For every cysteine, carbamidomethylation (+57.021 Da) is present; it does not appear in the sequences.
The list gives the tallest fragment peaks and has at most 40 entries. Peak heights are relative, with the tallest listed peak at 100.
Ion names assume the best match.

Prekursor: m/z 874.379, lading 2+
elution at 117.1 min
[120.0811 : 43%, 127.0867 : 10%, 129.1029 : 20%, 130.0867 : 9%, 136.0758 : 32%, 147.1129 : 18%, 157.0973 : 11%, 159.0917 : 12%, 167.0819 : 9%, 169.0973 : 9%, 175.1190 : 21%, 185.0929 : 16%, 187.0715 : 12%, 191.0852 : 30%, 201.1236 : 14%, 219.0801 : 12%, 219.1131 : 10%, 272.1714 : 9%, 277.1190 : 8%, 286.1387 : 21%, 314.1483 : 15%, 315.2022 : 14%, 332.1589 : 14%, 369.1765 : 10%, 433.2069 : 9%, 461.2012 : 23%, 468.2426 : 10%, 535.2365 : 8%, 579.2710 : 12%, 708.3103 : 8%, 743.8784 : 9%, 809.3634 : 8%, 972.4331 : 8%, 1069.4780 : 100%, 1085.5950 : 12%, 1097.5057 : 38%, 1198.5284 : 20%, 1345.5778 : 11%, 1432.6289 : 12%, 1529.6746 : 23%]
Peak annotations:
| m/z | ion |
|---|---|
| 175.12 | y1 |
| 272.17 | y2 |
| 579.27 | y4 |
| 708.31 | y5 |
| 809.36 | y6 |
| 972.43 | y7 |
| 1069.48 | y8 |
| 535.24 | y8 2+ |
| 1198.53 | y9 |
| 1345.58 | y10 |
| 1432.63 | y11 |
| 1529.67 | y12 |
| 219.08 | b2 |
| 191.09 | a2 |
| 157.10 | PS-CO internal |
| 167.08 | PS-H2O internal |
| 169.10 | AP internal |
| 185.09 | PS internal |
| 277.12 | FE internal |
| 314.15 | PSF-H2O internal |
| 332.16 | PSF internal |
| 461.20 | PSFE internal |
| 120.08 | imm. F |
| 136.08 | imm. Y |
Ranked matches:
#1 M[+15.9949]APSFEPYTEFCPR [very strong, 99%]
Calculated monoisotopic mass: 1746.7382 Da | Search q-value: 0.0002 | Source protein: LITAF domain-containing protein (CELE_Y37D8A.6, Q9XWW3) | Species: Caenorhabditis elegans | Order taken from the database: M1-A2, F11-C12

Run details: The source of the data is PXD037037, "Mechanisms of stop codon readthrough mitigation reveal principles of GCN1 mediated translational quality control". The study covers Caenorhabditis elegans and Homo sapiens. Proteins were cut into peptides with trypsin. The measurements used Q Exactive HF as the mass spectrometer and HCD for fragmentation.